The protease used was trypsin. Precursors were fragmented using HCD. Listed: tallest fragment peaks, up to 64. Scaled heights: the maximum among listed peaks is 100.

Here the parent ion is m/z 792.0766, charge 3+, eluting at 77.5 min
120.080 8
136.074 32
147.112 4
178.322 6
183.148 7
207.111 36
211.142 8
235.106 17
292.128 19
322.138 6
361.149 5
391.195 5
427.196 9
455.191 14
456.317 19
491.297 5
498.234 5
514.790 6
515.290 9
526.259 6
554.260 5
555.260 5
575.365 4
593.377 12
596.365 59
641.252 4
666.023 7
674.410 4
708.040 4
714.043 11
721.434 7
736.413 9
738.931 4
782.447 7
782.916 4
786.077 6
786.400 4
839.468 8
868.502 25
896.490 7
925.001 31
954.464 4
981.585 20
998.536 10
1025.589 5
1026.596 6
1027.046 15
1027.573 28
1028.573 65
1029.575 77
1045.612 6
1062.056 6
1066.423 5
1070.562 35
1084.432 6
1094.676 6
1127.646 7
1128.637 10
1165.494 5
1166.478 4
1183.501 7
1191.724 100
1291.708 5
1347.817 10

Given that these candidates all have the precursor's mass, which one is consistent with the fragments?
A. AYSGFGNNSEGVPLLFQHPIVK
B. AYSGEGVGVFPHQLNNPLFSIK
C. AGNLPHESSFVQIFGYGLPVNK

Select A (AYSGFGNNSEGVPLLFQHPIVK).

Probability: 0.99
Fragment matches: 120.08 [immonium F], 136.07 [immonium Y], 147.11 [y1], 183.15 [internal PL-CO], 207.11 [a2], 211.14 [internal PL], 235.11 [b2], 292.13 [internal SGF], 322.14 [b3], 361.15 [b4-H2O], 455.19 [internal YSGF], 456.32 [y4], 491.30 [y8++], 593.38 [y5], 596.37 [y10++], 674.41 [y12++], 714.04 [y20+++], 721.43 [y6], 736.41 [internal PLLFQH], 738.93 [y13++], 782.45 [y14++], 786.08 [prec-H2O+++], 786.40 [prec-NH3+++], 839.47 [y15++], 868.50 [y7], 896.49 [y16++], 925.00 [y17++], 981.59 [y8], 998.54 [y18++], 1027.05 [y19++], 1062.06 [y20-NH3++], 1066.42 [b11-H2O], 1070.56 [y20++], 1084.43 [b11], 1094.68 [y9], 1165.49 [b12-H2O], 1166.48 [b12-NH3], 1183.50 [b12], 1191.72 [y10], 1347.82 [y12]